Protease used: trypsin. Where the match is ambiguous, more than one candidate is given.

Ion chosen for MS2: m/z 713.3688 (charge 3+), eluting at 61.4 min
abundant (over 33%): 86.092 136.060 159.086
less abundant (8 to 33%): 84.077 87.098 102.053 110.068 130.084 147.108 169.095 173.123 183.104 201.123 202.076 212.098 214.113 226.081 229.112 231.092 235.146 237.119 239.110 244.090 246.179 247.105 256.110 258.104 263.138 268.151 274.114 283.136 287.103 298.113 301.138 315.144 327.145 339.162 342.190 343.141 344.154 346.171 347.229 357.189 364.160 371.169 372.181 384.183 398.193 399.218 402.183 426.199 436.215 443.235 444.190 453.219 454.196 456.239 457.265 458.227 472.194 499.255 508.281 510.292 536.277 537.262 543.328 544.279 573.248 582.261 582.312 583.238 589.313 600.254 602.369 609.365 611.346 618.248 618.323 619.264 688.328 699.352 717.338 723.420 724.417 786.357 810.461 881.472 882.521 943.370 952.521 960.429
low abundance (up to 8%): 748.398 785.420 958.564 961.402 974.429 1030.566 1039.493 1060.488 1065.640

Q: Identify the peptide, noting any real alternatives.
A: SSWQEVNELIAASNVYTVK
Certainty: 99%

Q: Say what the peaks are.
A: y(1) = 147.108; y(2) = 246.179; y(3) = 347.229; y(4) = 510.292; y(5) = 609.365; y(6) = 723.420; y(7) = 810.461; y(8) = 881.472; y(9) = 952.521; b(5) = 618.248; b(6) = 717.338; b(8) = 960.429; y(1)-NH3 = 130.084; b(3)-H2O = 343.141; b(4)-NH3 = 472.194; b(5)-H2O = 600.254; b(8)-NH3 = 943.370; internal AASN = 344.154; internal SWQ = 402.183; internal WQE = 444.190; E immonium = 102.053

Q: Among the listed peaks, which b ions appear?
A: b5, b6 and b8.